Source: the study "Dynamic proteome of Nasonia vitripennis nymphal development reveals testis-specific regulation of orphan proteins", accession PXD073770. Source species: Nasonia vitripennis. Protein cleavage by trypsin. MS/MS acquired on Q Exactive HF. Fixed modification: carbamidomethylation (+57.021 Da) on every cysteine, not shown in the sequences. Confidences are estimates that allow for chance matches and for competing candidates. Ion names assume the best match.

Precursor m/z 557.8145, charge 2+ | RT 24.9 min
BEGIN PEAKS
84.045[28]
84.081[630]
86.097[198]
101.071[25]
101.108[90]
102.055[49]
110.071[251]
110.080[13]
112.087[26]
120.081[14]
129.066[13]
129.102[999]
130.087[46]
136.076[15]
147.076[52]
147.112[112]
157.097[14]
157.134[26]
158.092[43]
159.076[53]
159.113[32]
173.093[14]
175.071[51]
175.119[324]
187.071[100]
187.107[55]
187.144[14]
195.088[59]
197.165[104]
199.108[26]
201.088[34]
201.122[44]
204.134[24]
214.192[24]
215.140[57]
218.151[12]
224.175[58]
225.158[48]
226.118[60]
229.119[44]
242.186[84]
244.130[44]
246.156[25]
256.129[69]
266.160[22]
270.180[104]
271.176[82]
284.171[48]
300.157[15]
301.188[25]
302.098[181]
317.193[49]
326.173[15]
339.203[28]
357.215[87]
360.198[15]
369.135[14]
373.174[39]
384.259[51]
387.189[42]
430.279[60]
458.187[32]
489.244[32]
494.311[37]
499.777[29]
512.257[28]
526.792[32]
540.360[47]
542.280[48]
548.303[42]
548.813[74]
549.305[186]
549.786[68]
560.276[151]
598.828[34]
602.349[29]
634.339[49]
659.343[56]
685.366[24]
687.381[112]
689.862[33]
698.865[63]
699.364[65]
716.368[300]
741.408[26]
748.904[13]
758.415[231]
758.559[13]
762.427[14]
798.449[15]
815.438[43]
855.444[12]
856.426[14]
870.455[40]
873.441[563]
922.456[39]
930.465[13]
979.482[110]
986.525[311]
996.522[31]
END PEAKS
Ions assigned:
mz,ion
84.045,imm(E-H2O)
84.081,imm(K-NH3)
86.097,imm(L/I)
101.071,imm(Q)
101.108,a1
102.055,imm(E)
112.087,imm(R-NH3)
158.092,y1-NH3
175.119,y1
214.192,a2
224.175,b2-H2O
225.158,b2-NH3
242.186,b2
246.156,y2
300.157,internal LDA
317.193,y3
339.203,b3-H2O
357.215,b3
430.279,y4
548.813,precursor-H2O^2
549.305,precursor-NH3^2
687.381,y6
758.415,y7
856.426,y8-NH3
873.441,y8
986.525,y9
Suggested sequence: KLDAEQIAAR (99%)
Formula: C47H83N15O16; Precursor error: +0.2 ppm; Matched intensity: 42%; Protein's organism: Nasonia vitripennis; Measured neutral mass: 1113.614 Da; Residues the ladder does not order: E5-Q6